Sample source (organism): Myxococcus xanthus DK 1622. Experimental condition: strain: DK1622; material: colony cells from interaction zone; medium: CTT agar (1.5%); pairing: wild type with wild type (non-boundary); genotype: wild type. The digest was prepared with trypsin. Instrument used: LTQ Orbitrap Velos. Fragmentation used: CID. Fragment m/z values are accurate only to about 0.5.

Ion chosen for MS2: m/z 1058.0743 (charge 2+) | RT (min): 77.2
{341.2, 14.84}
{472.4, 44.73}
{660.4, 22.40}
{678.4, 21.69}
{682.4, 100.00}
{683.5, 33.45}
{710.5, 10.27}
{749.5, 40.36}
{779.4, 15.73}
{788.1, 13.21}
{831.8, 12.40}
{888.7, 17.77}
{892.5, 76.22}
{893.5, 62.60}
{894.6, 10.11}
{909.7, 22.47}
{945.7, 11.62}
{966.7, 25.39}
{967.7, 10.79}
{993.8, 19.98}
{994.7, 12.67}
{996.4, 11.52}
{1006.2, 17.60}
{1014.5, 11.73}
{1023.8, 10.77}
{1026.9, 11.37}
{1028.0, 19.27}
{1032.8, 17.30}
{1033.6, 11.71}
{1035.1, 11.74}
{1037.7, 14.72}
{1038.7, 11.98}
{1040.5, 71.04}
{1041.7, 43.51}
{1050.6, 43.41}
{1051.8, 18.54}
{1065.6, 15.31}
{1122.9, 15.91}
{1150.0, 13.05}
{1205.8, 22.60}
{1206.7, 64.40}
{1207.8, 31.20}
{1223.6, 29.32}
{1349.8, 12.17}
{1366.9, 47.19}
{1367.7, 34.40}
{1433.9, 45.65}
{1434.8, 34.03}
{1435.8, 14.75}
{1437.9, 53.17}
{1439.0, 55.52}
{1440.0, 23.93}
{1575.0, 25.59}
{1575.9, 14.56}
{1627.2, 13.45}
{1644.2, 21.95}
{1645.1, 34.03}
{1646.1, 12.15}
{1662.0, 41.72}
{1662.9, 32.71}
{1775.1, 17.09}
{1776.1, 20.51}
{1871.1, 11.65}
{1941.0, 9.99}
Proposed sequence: NLILSHAC[Carbamidomethyl]GVGTPLPLPEAR
Estimated probability: 0.99
Runners-up: none found
Molecular formula: C93H155N27O27S
Calculated monoisotopic mass: 2114.1306 Da
Mass error: +1.6 ppm
Intensity explained: 73%
Backbone bonds with an ion: 13 of 19
Taxon: Myxococcus xanthus
Measured neutral mass: 2114.134 Da
Order not shown by the fragments: N1-I3, P13-L14, P15-L16, P17-A19
What each peak is: {"682.4": "y6", "892.5": "y8", "1206.7": "y12", "1439.0": "y14 isotope", "1437.9": "y14", "1366.9": "y13", "1433.9": "b14", "472.4": "y4", "1050.6": "y10", "1662.0": "y16", "749.5": "b7", "1367.7": "y13 isotope", "1434.8": "b14 isotope", "683.5": "y6 isotope", "1662.9": "y16 isotope", "1207.8": "y12 isotope", "1223.6": "b12", "1575.0": "y15", "966.7": "b9", "1205.8": "b12-H2O", "909.7": "b8", "660.4": "b6-H2O", "1644.2": "b16", "678.4": "b6", "1776.1": "y17 isotope", "993.8": "y9", "1051.8": "y10 isotope", "1032.8": "y10-H2O", "1775.1": "y17", "1122.9": "b11", "1065.6": "b10", "341.2": "b3", "1575.9": "y15 isotope", "788.1": "y15^2+", "1150.0": "y11", "994.7": "y9 isotope", "831.8": "y16^2+", "1349.8": "y13-NH3", "1033.6": "y10-H2O isotope", "1871.1": "y18-NH3", "967.7": "b9 isotope", "1941.0": "b19"}